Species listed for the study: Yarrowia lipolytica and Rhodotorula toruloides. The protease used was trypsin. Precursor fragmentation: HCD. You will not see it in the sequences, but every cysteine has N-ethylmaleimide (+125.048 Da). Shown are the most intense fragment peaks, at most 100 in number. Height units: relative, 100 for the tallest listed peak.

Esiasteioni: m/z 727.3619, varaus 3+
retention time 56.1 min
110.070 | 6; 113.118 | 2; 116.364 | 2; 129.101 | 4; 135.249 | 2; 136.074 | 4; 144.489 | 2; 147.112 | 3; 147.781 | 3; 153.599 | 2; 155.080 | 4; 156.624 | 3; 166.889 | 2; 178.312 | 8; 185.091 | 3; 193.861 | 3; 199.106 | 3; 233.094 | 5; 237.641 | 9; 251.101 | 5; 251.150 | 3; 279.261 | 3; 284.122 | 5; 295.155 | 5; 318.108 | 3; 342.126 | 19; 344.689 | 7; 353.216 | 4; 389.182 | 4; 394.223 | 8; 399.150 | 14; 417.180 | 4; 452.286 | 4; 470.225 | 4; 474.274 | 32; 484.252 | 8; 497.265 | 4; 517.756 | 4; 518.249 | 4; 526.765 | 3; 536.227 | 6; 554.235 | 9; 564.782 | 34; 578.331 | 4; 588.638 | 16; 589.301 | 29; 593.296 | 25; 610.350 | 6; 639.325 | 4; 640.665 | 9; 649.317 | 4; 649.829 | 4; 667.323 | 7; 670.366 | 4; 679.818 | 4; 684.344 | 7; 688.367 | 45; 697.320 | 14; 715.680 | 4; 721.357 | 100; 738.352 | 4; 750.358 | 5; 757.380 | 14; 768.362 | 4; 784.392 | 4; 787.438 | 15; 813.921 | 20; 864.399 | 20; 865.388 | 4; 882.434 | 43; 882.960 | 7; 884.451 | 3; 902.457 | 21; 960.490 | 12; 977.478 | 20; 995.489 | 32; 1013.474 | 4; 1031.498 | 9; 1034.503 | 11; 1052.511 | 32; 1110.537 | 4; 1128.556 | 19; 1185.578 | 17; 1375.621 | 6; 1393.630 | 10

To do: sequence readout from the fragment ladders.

A precursor at m/z 727.3619 with charge 3+ means a neutral mass of 2179.064 Da.

Starting from water plus a proton (19.018), the y series reads from the C-terminus:
y1 147.112: +128.094 = K
y(n) 474.274: +327.162 = a gap that this step does not resolve
y(n) 589.301: +115.027 = D
y(n) 688.367: +99.066 = V
y(n) 787.438: +99.071 = V
y(n) 902.457: +115.019 = D
y(n) 1031.498: +129.041 = E
y(n) 1128.556: +97.058 = P
y(n) 1185.578: +57.022 = G
Remainder from the last y ion to MH+: 994.49 = a gap that this step does not resolve

Start at 1.007 (a proton) and follow the b series from the N-terminus:
b(n) 318.108: +317.101 = a gap consistent with M + W
b(n) 417.180: +99.072 = V
b(n) 554.235: +137.055 = H
b(n) 667.323: +113.088 = L/I
b(n) 768.362: +101.039 = T
b(n) 995.489: +227.127 = a gap consistent with A + R, or L/I + N, or Q + V
b(n) 1052.511: +57.022 = G
b(n) 1393.630: +341.119 = a gap that this step does not resolve

Sequence with mass gaps: {317.101}VHLT{227.127}GPEDVVD{327.162}K. Read L as L or I.

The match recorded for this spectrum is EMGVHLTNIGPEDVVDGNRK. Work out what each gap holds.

- EMG: calculated 317.105, observed 317.101
- NI: calculated 227.127, observed 227.127
- GNR: calculated 327.166, observed 327.162
Total: 2179.069 Da calculated, 2179.064 Da from the precursor.

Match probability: 0.99
Fragment ions: 721.357 -> p-H2O 3+; 688.367 -> y6; 564.782 -> y10 2+; 995.489 -> b9; 474.274 -> y4; 1052.511 -> b10; 589.301 -> y5; 593.296 -> y11 2+; 902.457 -> y8; 813.921 -> y15 2+; 977.478 -> b9-H2O; 864.399 -> b8-H2O; 342.126 -> int PED; 1128.556 -> y10; 1185.578 -> y11; 787.438 -> y7; 399.150 -> int GPED; 757.380 -> y14 2+; 697.320 -> b13 2+; 960.490 -> y18 2+; 1034.503 -> b10-H2O; 1393.630 -> b13; 640.665 -> y18 3+; 237.641 -> y4 2+; 1031.498 -> y9; 554.235 -> b5; 394.223 -> y7 2+; 684.344 -> y19 3+; 344.689 -> y6 2+; 667.323 -> b6; 1375.621 -> b13-H2O; 536.227 -> b5-H2O; 110.070 -> imm H; 284.122 -> int GPE; 750.358 -> b7-H2O; 295.155 -> y5 2+; 233.094 -> a2; 768.362 -> b7; 738.352 -> b14-NH3 2+; 518.249 -> b10-NH3 2+; 639.325 -> a6; 865.388 -> b8-NH3; 517.756 -> b10-H2O 2+; 670.366 -> y6-H2O; 649.317 -> b6-H2O; 129.101 -> y1-H2O; 649.829 -> y12 2+; 417.180 -> b4; 389.182 -> a4; 155.080 -> int GP; 1110.537 -> y10-H2O; 884.451 -> y8-H2O; 526.765 -> b10 2+; 318.108 -> b3; 251.150 -> int HL; 147.112 -> y1